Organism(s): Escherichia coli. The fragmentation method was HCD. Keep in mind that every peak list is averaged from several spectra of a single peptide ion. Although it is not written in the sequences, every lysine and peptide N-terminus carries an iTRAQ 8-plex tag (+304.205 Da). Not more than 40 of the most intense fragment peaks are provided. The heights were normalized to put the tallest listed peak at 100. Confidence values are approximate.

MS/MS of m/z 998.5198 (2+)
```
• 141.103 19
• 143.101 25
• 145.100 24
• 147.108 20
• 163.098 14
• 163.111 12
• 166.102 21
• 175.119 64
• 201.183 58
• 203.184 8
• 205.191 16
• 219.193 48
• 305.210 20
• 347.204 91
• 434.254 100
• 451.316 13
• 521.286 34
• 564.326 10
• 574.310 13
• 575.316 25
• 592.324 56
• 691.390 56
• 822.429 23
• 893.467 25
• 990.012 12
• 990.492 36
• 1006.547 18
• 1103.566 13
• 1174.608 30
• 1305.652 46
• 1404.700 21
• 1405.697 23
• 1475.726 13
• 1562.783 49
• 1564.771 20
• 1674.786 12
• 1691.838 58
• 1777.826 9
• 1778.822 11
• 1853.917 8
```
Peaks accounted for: 175.12 y1 +R, 347.20 y3 +TA, 575.32 y5 +LD, 990.49 y9, 1103.57 y10 +I, 1174.61 y11 +A, 1305.65 y12 +M, 1404.70 y13 +V, 1475.73 y14 +A, 1562.78 y15 +S, 434.25 b1 +E, 521.29 b2 +S, 592.32 b3 +A, 691.39 b4 +V, 822.43 b5 +M, 893.47 b6 +A, 1006.55 b7 +I, 574.31 b3-H2O, 564.33 a3, 990.01 precursor-NH3++, 305.21 tag ion, 1405.70 y13 isotope
Best candidate: ESAVMAITANELDTAR
Estimated confidence: 99%
Next best: nothing close
Chemical formula: C76[13C]7H142N23[15N]O30S
Calculated mass: 1995.0250 Da
Protein's organism: Escherichia coli
Order taken from the database: T8-E11, L12-D13, T14-A15